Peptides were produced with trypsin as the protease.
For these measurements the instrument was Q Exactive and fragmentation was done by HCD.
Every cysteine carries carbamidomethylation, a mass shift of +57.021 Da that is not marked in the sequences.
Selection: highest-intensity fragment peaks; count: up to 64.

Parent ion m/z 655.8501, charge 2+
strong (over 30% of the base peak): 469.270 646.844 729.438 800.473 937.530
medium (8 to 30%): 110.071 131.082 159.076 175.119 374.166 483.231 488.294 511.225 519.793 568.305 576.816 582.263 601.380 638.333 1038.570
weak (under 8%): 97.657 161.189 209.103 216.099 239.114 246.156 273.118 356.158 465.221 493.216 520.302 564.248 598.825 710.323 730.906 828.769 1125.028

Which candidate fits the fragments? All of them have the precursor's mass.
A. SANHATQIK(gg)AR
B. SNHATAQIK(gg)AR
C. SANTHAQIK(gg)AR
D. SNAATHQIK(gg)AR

(C)
How many b and y ions does each candidate match? 12 for A, 9 for B, 17 for C and 10 for D.

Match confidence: confident
Fragment assignments: 800.473: y6, 937.530: y7, 469.270: y7^2+, 646.844: precursor-H2O^2+, 729.438: y5, 519.793: y8^2+, 110.071: immonium H, 576.816: y9^2+, 488.294: y3, 601.380: y4, 483.231: a5, 159.076: b2, 511.225: b5, 582.263: b6, 175.119: y1, 1038.570: y8, 374.166: b4, 568.305: y9-NH3^2+, 131.082: a2, 273.118: b3, 356.158: b4-H2O, 493.216: b5-H2O, 246.156: y2, 710.323: b7, 239.114: int(TH), 564.248: b6-H2O, 216.099: int(NT), 209.103: int(HA)